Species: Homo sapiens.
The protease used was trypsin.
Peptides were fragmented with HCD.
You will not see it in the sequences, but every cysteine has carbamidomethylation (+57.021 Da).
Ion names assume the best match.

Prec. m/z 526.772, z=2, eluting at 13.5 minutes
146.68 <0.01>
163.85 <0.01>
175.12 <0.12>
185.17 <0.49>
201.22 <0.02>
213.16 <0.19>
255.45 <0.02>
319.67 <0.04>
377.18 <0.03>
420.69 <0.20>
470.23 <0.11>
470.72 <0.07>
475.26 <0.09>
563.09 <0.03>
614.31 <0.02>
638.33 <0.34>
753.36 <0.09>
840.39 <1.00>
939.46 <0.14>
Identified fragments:
mz,ion
840.39,y7
185.17,a2
638.33,y5
420.69,y7++
213.16,b2
939.46,y8
175.12,y1
470.23,y8++
753.36,y6
475.26,y4
319.67,y5++
377.18,y6++
Leading candidate: IVSDYGKDR, probability 99%
Modified residues: none
Bond coverage: 6 of 8
From protein: Carboxypeptidase A5 (CPA5, Q8WXQ8)
Neutral mass: 1051.529 Da